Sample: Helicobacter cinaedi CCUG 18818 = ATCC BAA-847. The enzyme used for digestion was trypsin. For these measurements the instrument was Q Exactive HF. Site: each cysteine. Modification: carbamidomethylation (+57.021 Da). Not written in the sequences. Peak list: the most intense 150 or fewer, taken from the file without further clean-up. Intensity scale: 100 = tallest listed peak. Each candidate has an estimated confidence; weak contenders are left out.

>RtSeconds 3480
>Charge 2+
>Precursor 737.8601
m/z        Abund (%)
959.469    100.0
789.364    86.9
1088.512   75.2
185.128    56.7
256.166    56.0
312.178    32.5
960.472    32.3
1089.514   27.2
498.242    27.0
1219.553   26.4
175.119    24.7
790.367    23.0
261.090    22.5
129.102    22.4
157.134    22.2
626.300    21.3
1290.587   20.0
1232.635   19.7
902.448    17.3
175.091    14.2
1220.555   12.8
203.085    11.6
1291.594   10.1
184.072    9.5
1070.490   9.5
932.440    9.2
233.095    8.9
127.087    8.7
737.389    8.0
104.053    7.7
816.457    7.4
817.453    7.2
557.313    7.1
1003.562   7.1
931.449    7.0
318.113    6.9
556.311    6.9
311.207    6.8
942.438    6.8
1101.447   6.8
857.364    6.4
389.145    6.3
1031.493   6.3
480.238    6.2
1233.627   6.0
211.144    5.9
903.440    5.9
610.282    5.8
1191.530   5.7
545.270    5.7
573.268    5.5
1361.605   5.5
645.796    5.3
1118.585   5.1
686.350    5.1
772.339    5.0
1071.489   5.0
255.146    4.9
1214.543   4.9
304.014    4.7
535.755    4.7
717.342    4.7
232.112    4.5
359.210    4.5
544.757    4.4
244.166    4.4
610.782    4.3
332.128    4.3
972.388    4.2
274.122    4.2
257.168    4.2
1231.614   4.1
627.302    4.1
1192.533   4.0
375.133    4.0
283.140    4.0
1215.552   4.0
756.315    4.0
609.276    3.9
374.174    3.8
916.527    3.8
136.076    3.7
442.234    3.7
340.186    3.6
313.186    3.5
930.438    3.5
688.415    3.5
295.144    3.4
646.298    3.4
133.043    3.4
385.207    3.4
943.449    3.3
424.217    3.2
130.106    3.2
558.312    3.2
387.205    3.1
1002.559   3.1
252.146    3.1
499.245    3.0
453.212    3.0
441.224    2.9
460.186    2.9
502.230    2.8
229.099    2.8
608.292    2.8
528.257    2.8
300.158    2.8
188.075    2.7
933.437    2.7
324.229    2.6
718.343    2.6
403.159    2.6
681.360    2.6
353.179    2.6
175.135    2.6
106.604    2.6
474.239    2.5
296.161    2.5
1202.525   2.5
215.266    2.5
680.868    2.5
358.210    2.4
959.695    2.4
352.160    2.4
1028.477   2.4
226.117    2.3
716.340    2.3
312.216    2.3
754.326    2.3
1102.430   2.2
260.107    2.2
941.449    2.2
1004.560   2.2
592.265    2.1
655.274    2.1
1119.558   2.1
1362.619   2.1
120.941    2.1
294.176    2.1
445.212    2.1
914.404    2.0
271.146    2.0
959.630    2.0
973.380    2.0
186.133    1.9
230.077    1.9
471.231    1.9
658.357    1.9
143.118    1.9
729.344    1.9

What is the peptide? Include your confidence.
LAAMEGIYQGEHR
Confidence in the match: 99%
Competing matches: -

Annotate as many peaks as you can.
104.053 M immonium, 136.076 Y immonium, 157.134 a2, 175.091 internal-AM-CO, 175.119 y1, 185.128 b2, 186.133 b2 iso1, 203.085 internal-AM, 233.095 internal-ME-CO, 256.166 b3, 257.168 b3 iso1, 261.090 internal-ME, 274.122 internal-AAM, 300.158 internal-EGI, 312.178 y2, 318.113 internal-MEG, 332.128 internal-AME, 359.210 a4, 387.205 b4, 389.145 internal-AMEG, 441.224 y3, 471.231 y8-H2O²⁺, 480.238 y8²⁺, 498.242 y4, 499.245 y4 iso1, 535.755 y9-H2O²⁺, 544.757 y9²⁺, 573.268 b6, 608.292 y5-H2O, 609.276 y5-NH3, 610.282 y10²⁺, 610.782 y10²⁺ iso1, 626.300 y5, 627.302 y5 iso1, 645.796 y11²⁺, 646.298 y11²⁺ iso1, 658.357 a7, 686.350 b7, 729.344 precursor-NH3²⁺, 772.339 y6-NH3, 789.364 y6, 790.367 y6 iso1, 902.448 y7, 942.438 y8-NH3, 943.449 y8-NH3 iso1, 959.469 y8, 960.472 y8 iso1, 1088.512 y9, 1089.514 y9 iso1, 1202.525 y10-NH3, 1219.553 y10, 1220.555 y10 iso1, 1290.587 y11, 1291.594 y11 iso1